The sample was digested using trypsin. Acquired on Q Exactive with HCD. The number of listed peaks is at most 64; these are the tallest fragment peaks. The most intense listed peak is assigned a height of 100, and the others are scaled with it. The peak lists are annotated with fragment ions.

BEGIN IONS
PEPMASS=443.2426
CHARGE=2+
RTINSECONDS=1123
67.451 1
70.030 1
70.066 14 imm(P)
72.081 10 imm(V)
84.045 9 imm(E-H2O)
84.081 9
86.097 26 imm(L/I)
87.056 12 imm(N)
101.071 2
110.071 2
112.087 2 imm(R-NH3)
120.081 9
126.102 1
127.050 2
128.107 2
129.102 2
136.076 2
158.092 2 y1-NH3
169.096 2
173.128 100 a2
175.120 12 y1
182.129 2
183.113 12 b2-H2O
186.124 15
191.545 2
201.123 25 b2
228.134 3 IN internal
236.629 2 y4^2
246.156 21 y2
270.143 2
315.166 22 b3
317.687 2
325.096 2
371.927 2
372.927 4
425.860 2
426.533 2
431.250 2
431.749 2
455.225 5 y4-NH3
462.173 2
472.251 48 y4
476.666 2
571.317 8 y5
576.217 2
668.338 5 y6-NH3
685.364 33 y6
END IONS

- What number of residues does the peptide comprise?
  A total of 8 residues.

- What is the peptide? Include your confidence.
  SINVPEAR
Confidence: firm
Other possibilities: -

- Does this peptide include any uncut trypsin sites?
  No missed cleavages.

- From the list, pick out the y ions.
  y1, y2, y4, y5 and y6.

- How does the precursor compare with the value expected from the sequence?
  A theoretical m/z of 443.2431 puts the error at -1.1 ppm.

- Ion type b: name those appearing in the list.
  b2 and b3.